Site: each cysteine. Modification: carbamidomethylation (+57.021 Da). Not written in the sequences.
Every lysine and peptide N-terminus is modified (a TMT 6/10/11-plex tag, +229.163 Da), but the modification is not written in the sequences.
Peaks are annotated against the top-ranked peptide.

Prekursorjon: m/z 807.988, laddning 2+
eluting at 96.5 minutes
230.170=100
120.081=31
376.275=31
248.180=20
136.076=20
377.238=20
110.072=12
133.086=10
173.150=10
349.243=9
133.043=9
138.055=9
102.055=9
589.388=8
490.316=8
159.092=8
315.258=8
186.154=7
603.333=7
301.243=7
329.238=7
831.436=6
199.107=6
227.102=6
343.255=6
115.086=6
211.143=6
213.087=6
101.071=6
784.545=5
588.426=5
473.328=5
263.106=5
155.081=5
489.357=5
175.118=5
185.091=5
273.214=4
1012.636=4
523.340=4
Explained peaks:
376.275: y1 +K
489.357: y2 +L
588.426: y3 +V
784.545: y5 +PV
1012.636: y7 +PM
377.238: b1 +F
603.333: b3 +PE
349.243: a1
102.055: Imm-E
120.081: Imm-F
230.170: whole tag
Peptide call: FPEPMPVVLK
Estimated confidence: high
Elemental formula: C72[13C]8H129N13[15N]2O17S
Share of listed intensity explained: 50%
Bond coverage: 6 of 9
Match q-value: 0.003
Protein match: BPI fold containing family B member 2 (BPIFB2, F6UW76)
Neutral mass: 1613.961 Da
Termini: one end was not made by the enzyme

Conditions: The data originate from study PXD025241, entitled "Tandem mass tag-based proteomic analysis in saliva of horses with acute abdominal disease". Sample organism: Equus caballus. Saliva collected by Salivette; acetone precipitation, DTT reduction, iodoacetamide alkylation, trypsin digestion, TMT 6-plex labelling with pooled internal standard; nano-LC (UltiMate 3000 RSLCnano) with Q Exactive Plus MS/MS. Experimental condition: material: saliva; mixed conditions: acute abdominal disease and healthy horses with pooled internal standard. Proteolysis was carried out with trypsin. The experiment used Q Exactive Plus as its mass spectrometer.